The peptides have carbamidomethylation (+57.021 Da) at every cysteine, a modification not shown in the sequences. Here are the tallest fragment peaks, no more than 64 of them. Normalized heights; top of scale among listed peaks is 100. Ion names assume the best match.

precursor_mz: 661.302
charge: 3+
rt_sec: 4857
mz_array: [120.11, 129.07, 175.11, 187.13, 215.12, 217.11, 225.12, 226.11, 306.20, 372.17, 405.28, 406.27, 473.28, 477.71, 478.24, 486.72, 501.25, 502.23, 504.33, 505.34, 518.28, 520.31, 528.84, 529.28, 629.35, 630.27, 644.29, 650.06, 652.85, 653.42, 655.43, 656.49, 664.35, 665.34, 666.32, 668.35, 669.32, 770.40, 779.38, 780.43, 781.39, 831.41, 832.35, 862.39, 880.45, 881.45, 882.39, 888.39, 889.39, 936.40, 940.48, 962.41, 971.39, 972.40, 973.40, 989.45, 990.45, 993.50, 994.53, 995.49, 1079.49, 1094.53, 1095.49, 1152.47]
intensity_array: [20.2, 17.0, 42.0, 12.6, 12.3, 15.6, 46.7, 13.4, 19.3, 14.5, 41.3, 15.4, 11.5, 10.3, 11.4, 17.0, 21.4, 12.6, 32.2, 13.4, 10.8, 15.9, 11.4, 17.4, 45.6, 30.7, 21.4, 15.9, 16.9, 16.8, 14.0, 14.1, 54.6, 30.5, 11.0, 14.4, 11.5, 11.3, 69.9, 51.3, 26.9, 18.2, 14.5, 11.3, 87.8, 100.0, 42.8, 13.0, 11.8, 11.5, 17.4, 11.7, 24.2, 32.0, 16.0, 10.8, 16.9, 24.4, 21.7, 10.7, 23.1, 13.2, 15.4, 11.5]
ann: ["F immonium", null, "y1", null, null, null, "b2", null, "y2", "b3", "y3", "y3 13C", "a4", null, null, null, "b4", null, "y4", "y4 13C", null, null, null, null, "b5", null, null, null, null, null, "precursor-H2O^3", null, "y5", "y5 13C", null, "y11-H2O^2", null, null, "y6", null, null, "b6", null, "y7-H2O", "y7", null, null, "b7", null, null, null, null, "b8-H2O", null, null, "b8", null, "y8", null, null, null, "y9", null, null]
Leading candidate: SHFEQW[+15.9949]GTLTDCVVMR [likely]
Precursor neutral mass: 1980.884 Da

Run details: In terms of species, the sample is from Homo sapiens. Enzyme: trypsin. MS/MS on Orbitrap Fusion Lumos, fragmentation by HCD. Fragments were measured at unit resolution, so match them within 0.5 m/z.